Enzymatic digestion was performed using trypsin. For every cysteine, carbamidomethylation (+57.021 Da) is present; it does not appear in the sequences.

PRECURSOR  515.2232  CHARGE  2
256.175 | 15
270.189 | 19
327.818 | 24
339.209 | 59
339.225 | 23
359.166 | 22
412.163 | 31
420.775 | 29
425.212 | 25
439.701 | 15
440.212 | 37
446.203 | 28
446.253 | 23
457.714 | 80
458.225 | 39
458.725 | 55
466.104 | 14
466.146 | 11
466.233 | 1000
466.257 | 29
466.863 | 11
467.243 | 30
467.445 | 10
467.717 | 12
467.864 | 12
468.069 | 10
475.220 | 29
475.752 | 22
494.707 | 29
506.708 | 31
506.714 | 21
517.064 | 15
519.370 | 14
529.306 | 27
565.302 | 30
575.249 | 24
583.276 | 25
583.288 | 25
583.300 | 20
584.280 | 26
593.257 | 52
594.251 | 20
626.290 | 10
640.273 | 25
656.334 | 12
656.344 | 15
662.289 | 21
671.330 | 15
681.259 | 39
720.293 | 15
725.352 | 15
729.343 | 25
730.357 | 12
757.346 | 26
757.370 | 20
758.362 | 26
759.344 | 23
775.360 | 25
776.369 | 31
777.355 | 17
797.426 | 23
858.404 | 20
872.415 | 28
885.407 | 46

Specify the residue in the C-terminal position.
R, that is, arginine.

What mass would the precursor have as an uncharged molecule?
With 1.00728 as the proton mass, (m/z − 1.00728) × 2 = 1028.432 Da.

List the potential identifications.
RLS[Phospho]EDSSR (firm)

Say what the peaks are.
466.23 [precursor-H3PO4(2+)] | 339.21 [b3-H3PO4] | 593.26 [y5] | 681.26 [b5] | 506.71 [precursor-NH3(2+)] | 446.20 [y4-H2O] | 757.35 [b7-H3PO4] | 583.29 [b5-H3PO4] | 775.36 [y7-H3PO4] | 575.25 [y5-H2O] | 270.19 [b2]

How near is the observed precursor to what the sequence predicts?
Calc. m/z 515.2217, error +3.0 ppm.

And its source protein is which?
Protein Mis18-alpha (MIS18A, Q9NYP9), residues 34 to 41.

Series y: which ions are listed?
y5.

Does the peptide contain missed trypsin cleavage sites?
1, namely after R1.